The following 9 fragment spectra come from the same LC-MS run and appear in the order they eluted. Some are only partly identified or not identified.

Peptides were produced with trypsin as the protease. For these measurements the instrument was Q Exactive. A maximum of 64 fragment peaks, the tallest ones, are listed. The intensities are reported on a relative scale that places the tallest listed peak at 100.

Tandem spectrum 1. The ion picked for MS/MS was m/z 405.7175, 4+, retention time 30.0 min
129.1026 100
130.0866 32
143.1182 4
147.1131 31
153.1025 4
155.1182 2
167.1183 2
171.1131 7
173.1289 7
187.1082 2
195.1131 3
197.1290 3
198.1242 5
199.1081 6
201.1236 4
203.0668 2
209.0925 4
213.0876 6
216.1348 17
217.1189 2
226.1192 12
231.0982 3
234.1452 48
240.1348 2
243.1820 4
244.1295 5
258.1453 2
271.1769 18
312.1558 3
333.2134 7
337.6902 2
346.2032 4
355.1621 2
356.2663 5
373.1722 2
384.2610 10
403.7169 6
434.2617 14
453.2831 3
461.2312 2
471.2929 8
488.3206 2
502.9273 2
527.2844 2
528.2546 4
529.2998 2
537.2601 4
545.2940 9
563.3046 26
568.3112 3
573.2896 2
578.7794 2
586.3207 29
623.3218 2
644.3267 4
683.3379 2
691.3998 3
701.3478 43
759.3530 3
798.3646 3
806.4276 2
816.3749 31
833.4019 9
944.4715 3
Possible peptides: unassigned

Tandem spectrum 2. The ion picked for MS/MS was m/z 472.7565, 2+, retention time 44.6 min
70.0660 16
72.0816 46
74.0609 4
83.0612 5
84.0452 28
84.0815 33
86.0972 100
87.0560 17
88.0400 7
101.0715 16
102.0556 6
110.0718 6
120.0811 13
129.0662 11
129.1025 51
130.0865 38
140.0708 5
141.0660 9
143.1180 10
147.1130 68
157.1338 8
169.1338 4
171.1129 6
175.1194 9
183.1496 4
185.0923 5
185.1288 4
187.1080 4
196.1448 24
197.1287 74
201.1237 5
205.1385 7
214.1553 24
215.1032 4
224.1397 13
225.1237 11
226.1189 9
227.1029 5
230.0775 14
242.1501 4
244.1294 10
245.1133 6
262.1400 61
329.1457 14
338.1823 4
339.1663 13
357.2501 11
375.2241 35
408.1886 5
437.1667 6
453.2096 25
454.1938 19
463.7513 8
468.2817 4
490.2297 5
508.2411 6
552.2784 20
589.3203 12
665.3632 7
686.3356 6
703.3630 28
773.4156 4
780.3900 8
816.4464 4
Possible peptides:
1. QLNDVLDK (confidence 95%)
Explained intensity: 72%; Residues the ladder does not order: D4-V5
Annotation: imm(V) 72.0816; imm(Q-17) 84.0452; imm(K-17) 84.0815; imm(L/I) 86.0972; imm(N) 87.0560; imm(D) 88.0400; a1 101.0715; y1-18 129.1025; y1-17 130.0865; y1 147.1130; int DV-28 187.1080; a2 214.1553; int DV 215.1032; b2-18 224.1397; b2-17 225.1237; int ND 230.0775; b2 242.1501; y2-18 244.1294; y2-17 245.1133; y2 262.1400; int NDV 329.1457; b3-18 338.1823; b3-17 339.1663; y3 375.2241; b4-18 453.2096; b4-17 454.1938; precursor-18^2+ 463.7513; b5-18 552.2784; y5 589.3203; b6-18 665.3632; y6-17 686.3356; y6 703.3630; b7-18 780.3900; y7 816.4464

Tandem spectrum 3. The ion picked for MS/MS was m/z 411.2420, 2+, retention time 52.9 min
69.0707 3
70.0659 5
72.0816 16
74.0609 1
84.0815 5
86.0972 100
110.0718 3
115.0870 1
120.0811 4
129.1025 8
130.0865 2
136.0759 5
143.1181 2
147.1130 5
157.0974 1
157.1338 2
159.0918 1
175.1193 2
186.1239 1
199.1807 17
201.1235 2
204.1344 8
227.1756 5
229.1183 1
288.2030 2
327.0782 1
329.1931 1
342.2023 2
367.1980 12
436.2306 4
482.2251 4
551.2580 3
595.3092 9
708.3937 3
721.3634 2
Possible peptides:
1. ILLDYGK (confidence 98%)
Explained intensity: 77%; Residues the ladder does not order: none
Annotation: imm(K-17) 84.0815; imm(L/I) 86.0972; y1-18 129.1025; y1-17 130.0865; imm(Y) 136.0759; y1 147.1130; y2-18 186.1239; a2 199.1807; int LD-28 201.1235; y2 204.1344; b2 227.1756; int LD 229.1183; int LLD 342.2023; y3 367.1980; y4 482.2251; y5 595.3092; y6 708.3937

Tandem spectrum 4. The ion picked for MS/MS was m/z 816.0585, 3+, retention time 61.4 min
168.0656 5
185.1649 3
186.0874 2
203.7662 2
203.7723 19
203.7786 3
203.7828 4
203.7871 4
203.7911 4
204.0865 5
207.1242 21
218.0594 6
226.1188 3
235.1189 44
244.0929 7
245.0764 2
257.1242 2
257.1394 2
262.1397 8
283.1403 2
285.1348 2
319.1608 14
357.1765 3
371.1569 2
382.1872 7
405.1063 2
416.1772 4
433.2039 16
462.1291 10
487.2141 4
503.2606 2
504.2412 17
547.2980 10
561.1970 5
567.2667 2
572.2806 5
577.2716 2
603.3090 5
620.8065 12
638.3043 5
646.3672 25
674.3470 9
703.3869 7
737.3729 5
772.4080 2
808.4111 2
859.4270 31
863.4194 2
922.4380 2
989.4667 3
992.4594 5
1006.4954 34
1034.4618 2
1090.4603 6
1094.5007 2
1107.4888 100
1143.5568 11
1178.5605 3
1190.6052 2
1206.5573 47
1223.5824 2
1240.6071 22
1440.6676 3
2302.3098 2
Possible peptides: none found

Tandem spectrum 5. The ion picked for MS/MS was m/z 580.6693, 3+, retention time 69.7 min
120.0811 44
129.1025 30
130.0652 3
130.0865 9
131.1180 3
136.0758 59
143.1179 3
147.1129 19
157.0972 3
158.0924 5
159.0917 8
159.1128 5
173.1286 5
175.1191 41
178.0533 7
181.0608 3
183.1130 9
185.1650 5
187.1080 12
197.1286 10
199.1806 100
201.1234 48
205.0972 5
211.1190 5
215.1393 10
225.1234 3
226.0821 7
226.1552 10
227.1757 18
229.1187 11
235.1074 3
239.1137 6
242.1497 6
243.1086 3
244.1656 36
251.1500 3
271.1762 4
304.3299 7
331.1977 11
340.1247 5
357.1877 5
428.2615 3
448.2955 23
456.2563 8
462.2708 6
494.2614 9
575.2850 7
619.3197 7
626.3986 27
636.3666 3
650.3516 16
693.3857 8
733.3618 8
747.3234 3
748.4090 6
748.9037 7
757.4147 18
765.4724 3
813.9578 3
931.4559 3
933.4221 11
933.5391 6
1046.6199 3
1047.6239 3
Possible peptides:
1. IIQNNFDLRPGAIIR (confidence 99%)
Explained intensity: 41%; Residues the ladder does not order: N5-D7, L8-R9, P10-I14
Annotation: imm(F) 120.0811; y1-17 158.0924; y1 175.1191; a2 199.1806; b2 227.1757; int GAI 242.1497; y2-17 271.1762; y8^2+ 448.2955; y6 626.3986; y11^2+ 636.3666; y12^2+ 693.3857; y13-18^2+ 748.4090; y13-17^2+ 748.9037; y13^2+ 757.4147; y7-17 765.4724; y14^2+ 813.9578

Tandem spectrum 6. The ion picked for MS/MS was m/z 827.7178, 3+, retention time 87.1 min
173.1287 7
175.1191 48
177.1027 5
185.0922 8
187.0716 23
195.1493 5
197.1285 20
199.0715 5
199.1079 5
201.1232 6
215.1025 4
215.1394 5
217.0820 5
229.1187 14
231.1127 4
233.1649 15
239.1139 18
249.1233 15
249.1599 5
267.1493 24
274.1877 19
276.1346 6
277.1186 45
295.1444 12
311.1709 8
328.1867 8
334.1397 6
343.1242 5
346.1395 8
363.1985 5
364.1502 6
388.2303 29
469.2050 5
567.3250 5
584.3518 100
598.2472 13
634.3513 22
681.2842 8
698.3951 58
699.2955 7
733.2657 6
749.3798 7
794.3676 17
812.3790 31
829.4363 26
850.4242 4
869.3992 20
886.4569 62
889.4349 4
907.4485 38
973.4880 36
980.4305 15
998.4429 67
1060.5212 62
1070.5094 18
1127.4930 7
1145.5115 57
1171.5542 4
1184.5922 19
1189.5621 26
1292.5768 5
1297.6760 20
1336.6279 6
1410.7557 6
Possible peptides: none found

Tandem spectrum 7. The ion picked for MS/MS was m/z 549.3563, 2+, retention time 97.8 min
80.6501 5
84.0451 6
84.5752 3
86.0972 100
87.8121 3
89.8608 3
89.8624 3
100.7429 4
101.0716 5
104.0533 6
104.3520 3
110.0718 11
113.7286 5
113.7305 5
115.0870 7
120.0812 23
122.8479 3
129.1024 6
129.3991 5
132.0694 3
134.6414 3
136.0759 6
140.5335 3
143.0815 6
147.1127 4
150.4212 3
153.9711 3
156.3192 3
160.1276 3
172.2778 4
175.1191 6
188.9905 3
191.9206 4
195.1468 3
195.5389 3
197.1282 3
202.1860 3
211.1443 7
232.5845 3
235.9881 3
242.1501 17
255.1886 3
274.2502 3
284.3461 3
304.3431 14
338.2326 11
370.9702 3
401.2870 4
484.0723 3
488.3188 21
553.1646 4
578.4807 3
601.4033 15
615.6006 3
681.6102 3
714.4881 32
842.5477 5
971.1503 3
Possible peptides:
1. AALQLLSLLR (confidence 98%)
Explained intensity: 51%; Residues the ladder does not order: none
Annotation: imm(Q-17) 84.0451; imm(L/I) 86.0972; imm(Q) 101.0716; a2 115.0870; b2 143.0815; y1 175.1191; int LQ 242.1501; y3 401.2870; y4 488.3188; y5 601.4033; y6 714.4881; y7 842.5477

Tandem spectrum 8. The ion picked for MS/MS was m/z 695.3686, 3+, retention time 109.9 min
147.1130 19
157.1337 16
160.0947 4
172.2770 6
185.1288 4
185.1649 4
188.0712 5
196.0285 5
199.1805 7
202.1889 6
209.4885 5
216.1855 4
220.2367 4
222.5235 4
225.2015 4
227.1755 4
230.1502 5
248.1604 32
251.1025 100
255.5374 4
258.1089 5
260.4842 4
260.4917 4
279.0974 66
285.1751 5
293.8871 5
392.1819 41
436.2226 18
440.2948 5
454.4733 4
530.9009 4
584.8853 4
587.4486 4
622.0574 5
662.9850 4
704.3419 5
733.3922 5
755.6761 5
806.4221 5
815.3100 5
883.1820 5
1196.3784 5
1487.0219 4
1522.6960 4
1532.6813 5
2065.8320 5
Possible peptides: no reliable match

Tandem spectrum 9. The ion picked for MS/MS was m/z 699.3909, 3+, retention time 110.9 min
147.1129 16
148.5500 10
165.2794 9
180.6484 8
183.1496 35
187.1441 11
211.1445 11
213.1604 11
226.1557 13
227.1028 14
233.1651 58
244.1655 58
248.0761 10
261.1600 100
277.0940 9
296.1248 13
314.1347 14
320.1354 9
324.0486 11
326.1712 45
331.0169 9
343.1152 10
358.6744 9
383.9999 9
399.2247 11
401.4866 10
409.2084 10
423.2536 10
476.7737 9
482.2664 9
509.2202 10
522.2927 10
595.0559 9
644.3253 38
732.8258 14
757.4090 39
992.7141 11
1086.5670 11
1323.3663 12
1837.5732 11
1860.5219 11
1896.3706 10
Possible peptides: unidentified